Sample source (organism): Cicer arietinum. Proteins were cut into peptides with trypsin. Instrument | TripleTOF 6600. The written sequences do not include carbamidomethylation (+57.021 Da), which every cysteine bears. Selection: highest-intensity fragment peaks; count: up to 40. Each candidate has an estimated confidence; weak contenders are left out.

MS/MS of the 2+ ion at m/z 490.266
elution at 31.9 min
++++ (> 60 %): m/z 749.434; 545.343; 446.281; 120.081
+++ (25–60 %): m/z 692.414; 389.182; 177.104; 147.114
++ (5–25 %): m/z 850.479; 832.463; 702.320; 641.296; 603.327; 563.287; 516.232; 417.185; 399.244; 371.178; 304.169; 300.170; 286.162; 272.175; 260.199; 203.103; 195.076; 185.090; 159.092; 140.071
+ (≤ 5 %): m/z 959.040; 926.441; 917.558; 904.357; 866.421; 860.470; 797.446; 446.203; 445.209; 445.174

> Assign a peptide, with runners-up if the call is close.
ETGFVWLK - 0.99

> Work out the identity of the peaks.
| m/z | ion |
|---|---|
| 120.081 | Imm-F |
| 147.114 | y1 |
| 159.092 | Imm-W |
| 203.103 | a2 |
| 260.199 | y2 |
| 272.175 | WL-CO internal |
| 300.170 | WL internal |
| 304.169 | GFV internal |
| 417.185 | b4-H2O |
| 446.281 | y3 |
| 545.343 | y4 |
| 692.414 | y5 |
| 702.320 | b6-H2O |
| 749.434 | y6 |
| 832.463 | y7-H2O |
| 850.479 | y7 |

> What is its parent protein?
Uncharacterized protein LOC101506609 (LOC101506609, A0A1S2XU76), residues 52 to 59.

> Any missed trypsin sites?
No site was missed.

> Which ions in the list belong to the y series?
y1, y2, y3, y4, y5, y6 and y7.

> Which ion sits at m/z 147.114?
m/z: 147.114 | Ion: y1 | Description: the last residue (K), charge 1+